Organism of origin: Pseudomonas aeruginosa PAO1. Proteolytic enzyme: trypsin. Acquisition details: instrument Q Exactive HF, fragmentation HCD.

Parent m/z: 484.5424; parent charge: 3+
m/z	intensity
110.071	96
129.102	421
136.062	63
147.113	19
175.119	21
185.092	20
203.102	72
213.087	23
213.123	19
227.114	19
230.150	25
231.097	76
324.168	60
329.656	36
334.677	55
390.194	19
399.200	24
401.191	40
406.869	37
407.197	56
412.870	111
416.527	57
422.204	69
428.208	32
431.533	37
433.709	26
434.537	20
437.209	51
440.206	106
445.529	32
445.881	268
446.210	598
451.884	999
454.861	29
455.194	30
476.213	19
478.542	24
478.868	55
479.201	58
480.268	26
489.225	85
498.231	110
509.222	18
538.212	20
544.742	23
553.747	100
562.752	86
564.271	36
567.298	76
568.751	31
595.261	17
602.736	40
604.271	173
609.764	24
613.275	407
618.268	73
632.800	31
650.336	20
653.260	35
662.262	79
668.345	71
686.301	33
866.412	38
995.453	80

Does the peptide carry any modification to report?
Yes. What should be reported: phosphorylation on S5.

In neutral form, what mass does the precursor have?
In daltons, 1450.605, from (m/z − 1.00728) × 3.

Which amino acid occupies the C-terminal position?
Alanine, i.e. A.

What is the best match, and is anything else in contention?
KTEES(+79.97)ETSRPHA
Confidence: 98%
Close rivals: nothing close

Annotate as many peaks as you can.
imm H at 110.07 | int TE-28 at 203.10 | int TE-18 at 213.09 | b2-17 at 213.12 | y2 at 227.11 | b2 at 230.15 | int TE at 231.10 | y3 at 324.17 | y6(2+) at 334.68 | y7-18(2+) at 390.19 | y7(2+) at 399.20 | y8-98(2+) at 433.71 | prec-98(3+) at 451.88 | prec-18(3+) at 478.54 | prec-17(3+) at 478.87 | prec-17(3+) M+1 at 479.20 | y4 at 480.27 | y9-98(2+) at 498.23 | y9-18(2+) at 538.21 | y10-98(2+) at 562.75 | b10-98(2+) at 564.27 | y5 at 567.30 | y10-18(2+) at 602.74 | y11-98(2+) at 613.28 | b11-98(2+) at 632.80 | y6-18 at 650.34 | y11-18(2+) at 653.26 | y11(2+) at 662.26 | y6 at 668.35 | b6-98 at 686.30 | y8-98 at 866.41 | y9-98 at 995.45

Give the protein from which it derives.
Ribonuclease E (rne, Q9HZM8), residues 1046 to 1057.

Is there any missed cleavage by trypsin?
No cut occurred after K1, so the count is 1.

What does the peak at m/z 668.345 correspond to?
The ion observed at m/z 668.345 is y6. It represents the last 6 residues (TSRPHA), charge 1+.